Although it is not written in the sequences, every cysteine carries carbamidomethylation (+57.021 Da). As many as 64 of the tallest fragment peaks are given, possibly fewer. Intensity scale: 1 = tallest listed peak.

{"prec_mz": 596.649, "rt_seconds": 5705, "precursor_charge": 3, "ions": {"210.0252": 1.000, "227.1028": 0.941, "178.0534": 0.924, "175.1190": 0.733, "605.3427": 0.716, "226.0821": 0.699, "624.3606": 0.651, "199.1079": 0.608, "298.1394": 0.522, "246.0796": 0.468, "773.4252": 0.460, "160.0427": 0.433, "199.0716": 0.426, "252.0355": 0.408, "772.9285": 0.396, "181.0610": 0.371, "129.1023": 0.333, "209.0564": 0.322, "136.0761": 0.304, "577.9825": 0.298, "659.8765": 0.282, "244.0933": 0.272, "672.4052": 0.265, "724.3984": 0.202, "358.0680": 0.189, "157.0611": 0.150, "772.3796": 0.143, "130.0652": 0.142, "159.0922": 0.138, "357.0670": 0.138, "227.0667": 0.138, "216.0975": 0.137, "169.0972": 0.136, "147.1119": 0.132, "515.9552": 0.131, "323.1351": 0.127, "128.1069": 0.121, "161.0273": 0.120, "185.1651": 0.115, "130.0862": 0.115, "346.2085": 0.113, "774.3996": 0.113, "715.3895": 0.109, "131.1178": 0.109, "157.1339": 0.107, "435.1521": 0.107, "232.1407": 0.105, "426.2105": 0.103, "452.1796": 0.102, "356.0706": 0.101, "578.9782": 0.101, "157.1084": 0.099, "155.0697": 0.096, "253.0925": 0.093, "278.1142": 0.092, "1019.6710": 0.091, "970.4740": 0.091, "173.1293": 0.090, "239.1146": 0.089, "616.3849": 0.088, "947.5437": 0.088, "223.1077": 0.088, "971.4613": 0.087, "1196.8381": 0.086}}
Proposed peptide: ENPEAPWAALHQLRR, 0.90
Formula: C79H122N26O22 | Matched intensity: 32% | Cleavages seen: 5 of 14 | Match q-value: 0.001 | Order not shown by the fragments: E1-N2, P6-R14
What each peak is:
175.1190	y1
226.0821	b2-H2O
624.3606	y10 2+
298.1394	int(PEA)
773.4252	y13 2+ isotope
772.9285	y13 2+
659.8765	y11 2+
244.0933	b2
724.3984	y12 2+
159.0922	immonium W
227.0667	b2-NH3
216.0975	a2
323.1351	b3-H2O
715.3895	y12-H2O 2+
426.2105	int(APWA)
452.1796	b4-H2O
157.1084	y1-H2O
947.5437	y8-NH3

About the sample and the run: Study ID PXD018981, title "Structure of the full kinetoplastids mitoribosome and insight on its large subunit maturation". Species listed for the study: Leishmania tarentolae and Trypanosoma cruzi cruzi. Proteins precipitated in cold ammonium acetate/methanol, digested with trypsin, analysed by nanoLC-MS/MS on a Q Exactive Plus with EASY-nanoLC 1000, label-free. The digestion used trypsin. The spectra were recorded with HCD fragmentation.